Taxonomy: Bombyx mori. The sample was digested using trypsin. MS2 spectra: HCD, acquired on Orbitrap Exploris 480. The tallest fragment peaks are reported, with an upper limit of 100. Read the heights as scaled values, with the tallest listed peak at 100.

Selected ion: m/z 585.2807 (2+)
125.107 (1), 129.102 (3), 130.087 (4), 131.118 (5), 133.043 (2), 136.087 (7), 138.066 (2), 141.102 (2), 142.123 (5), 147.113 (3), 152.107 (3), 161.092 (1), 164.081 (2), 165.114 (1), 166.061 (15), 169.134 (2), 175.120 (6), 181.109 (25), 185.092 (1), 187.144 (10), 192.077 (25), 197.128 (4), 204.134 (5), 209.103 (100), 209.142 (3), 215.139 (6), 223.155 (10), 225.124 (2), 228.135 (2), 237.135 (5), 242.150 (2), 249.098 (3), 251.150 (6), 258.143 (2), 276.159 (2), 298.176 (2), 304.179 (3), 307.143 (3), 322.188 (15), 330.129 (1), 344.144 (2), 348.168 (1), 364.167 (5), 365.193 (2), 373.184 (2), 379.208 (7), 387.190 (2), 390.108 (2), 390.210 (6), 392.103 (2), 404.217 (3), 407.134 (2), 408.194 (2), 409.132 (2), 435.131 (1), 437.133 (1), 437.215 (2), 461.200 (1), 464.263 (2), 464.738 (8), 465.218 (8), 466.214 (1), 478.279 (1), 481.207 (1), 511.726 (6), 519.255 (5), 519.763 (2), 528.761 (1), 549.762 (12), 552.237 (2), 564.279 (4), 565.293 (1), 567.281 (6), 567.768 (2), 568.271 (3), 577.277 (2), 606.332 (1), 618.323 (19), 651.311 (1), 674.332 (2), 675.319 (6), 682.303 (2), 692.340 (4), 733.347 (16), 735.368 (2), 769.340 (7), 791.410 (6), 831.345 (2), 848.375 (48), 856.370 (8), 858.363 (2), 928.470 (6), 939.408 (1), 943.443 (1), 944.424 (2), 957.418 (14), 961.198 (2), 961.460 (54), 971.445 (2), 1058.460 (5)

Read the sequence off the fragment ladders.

From precursor m/z 585.2807 and charge 2+, the neutral mass comes to 1168.547 Da.

y ions, from the C-terminus, starting at water plus a proton (19.018):
y1 175.120: +156.102 = R
y3 390.210: +215.090 = a gap that could be N + T, or Q + S
y4 519.255: +129.045 = E
y5 618.323: +99.068 = V
y6 733.347: +115.024 = D
y7 848.375: +115.028 = D
y8 961.460: +113.085 = L/I
From the end of the y ladder to the whole peptide (MH+): 208.09 = a gap that could be A + H

From the N-terminus, the b series, with one proton (1.007) as its origin:
b2 209.103: +208.096 = a gap that could be A + H
b3 322.188: +113.085 = L/I
b4 437.215: +115.027 = D
b5 552.237: +115.022 = D
b6 651.311: +99.074 = V

These steps get as far as <gap 208.096>LDDVE<gap 215.090>R, leaving the gaps open. Each L may be isoleucine.

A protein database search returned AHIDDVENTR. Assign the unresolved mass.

AH accounts for the 208.096 gap (calc. 208.096).
NT accounts for the 215.090 gap (calc. 215.091).
Calculated mass 1168.547 Da; observed 1168.547 Da.

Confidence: 99%
Fragment ions:
175.12 → y_1
181.11 → a_2
209.10 → b_2
223.16 → int. HI-CO
251.15 → int. HI
304.18 → b_3-H2O
322.19 → b_3
330.13 → int. DDV
344.14 → int. IDD
373.18 → y_3-NH3
390.21 → y_3
437.22 → b_4
481.21 → int. HIDD
519.26 → y_4
549.76 → y_9++
552.24 → b_5
618.32 → y_5
651.31 → b_6
733.35 → y_6
831.35 → y_7-NH3
848.38 → y_7
943.44 → y_8-H2O
944.42 → y_8-NH3
961.46 → y_8
Looks chimeric with: LTTSSDYQEK/2 at m/z 586.28, with y_1 147.11, b_2 215.14, y_3 404.22, y_4 567.28, y_5 682.30, y_6 769.34, y_7 856.37, y_8 957.42, y_9 1058.46